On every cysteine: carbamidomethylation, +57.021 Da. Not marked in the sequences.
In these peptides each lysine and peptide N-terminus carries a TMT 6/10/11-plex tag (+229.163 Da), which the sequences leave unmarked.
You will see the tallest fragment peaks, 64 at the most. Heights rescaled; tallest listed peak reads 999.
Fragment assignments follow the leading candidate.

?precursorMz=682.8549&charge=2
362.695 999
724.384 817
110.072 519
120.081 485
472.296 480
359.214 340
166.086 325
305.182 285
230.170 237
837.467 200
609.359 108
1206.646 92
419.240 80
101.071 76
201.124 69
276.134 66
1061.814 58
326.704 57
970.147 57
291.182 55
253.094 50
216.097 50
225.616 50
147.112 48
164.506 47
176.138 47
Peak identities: y1 +F (166.086), b1 +E (359.214), b2 +I (472.296), b3 +H (609.359), b4 +D (724.384), b4++ (362.695), b5 +L (837.467), b5++ (419.240), int QS (216.097), int HD (253.094), int FQ (276.134), Imm-Q (101.071), Imm-H (110.072), Imm-F (120.081), whole tag (230.170)
Shortlist: {"EIHDLFQSF": "near certain"}
Formula: C61[13C]4H94N13[15N]O18 | Share of listed intensity explained: 85% | Bond coverage: 6 of 8 | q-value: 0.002 | From protein: AarF domain-containing protein kinase 1 (ADCK1, Q86TW2) | Position in protein: 148-156 | Protein's organism: Homo sapiens | Precursor neutral mass: 1363.695 Da | Order not shown by the fragments: F6-S8

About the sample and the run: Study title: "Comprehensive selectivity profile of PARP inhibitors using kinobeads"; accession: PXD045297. Species of origin: Homo sapiens. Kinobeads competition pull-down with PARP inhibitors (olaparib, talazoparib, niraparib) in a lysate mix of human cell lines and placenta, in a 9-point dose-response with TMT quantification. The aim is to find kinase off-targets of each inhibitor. Experimental condition: material: lysate mix of HEK293, K-562, HepG2 cells and placenta; method: kinobeads pull-down, TMT labelled. Enzymatic digestion was performed using trypsin.